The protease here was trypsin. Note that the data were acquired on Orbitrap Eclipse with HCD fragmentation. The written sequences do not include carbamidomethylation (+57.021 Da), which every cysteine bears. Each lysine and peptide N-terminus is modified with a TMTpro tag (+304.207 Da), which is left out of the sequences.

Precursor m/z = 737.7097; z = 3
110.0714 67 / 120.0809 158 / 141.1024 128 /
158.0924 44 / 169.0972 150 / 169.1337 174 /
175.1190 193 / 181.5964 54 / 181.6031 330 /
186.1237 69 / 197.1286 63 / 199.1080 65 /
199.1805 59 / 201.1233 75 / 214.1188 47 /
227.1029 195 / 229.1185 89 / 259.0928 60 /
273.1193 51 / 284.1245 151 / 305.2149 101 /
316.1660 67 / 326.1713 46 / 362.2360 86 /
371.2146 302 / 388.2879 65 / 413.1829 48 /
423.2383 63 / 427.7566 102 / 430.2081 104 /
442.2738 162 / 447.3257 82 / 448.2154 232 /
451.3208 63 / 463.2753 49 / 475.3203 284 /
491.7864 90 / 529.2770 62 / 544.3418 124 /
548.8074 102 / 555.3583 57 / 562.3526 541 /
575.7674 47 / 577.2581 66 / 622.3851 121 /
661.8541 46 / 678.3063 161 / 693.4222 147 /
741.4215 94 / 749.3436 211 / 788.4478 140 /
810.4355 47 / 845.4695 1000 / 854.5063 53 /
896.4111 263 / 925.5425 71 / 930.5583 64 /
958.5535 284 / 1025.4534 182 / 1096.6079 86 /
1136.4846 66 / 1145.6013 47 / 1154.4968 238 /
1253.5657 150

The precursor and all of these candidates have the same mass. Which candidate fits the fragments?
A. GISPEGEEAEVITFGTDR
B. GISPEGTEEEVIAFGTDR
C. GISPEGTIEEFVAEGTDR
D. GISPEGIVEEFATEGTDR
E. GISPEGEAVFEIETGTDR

Final answer: D, GISPEGIVEEFATEGTDR. Matches among the b and y ions: 7 for A, 7 for B, 8 for C, 15 for D and 8 for E.

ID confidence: 0.99
Fragment assignments: imm. F (120.08) | y1-NH3 (158.09) | y1 (175.12) | internal-PE-CO (199.11) | internal-IS (201.12) | internal-PE (227.10) | internal-VE (229.12) | internal-EE (259.09) | y2-NH3 (273.12) | internal-PEG (284.12) | tag ion (305.21) | b1 (362.24) | y4-H2O (430.21) | a2 (447.33) | y4 (448.22) | b2 (475.32) | b3-H2O (544.34) | b3 (562.35) | y5 (577.26) | y6 (678.31) | y7 (749.34) | b5 (788.45) | b6 (845.47) | y8 (896.41) | a7 (930.56) | b7 (958.55) | y9 (1025.45) | y10-H2O (1136.48) | y10 (1154.50) | y11 (1253.57)